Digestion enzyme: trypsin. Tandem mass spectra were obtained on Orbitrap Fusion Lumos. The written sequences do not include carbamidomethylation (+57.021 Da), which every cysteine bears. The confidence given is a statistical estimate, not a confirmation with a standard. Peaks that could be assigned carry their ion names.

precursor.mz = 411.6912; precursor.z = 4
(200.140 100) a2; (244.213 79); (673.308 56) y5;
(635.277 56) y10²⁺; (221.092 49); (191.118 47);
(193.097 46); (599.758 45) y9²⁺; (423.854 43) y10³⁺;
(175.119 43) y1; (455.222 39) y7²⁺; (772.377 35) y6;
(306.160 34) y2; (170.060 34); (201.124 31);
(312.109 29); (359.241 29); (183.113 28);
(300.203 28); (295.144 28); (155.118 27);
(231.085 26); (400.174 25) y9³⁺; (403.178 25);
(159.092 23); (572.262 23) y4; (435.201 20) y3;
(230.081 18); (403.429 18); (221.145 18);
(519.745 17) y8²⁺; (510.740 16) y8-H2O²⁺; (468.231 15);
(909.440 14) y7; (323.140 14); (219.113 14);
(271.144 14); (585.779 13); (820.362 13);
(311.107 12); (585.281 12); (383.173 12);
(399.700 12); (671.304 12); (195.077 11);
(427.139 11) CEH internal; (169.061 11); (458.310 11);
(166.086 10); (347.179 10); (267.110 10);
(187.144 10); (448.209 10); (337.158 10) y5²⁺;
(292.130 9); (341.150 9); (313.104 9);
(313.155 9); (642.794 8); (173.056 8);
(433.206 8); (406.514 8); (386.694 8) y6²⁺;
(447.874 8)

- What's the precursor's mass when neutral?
  In daltons, 1642.736, from (m/z − 1.00728) × 4.

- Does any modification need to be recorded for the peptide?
  No.

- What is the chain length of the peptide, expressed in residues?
  The peptide is 13 residues long.

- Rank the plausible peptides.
  NIFACEHVTHEMR, probability 99%

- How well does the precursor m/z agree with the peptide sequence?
  The m/z should be 411.6909 in theory, so the error is +0.8 ppm.

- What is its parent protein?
  Aldehyde-alcohol dehydrogenase 2 (ADH2, Q24803), residues 75 to 87; it is shared, with other genes numbering 2.

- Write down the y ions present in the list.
  y1, y2, y3, y4, y5, y6, y7, y8, y9 and y10.

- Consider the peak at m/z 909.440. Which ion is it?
  The peak at m/z 909.440 is y7: the last 7 residues (HVTHEMR), charge 1+.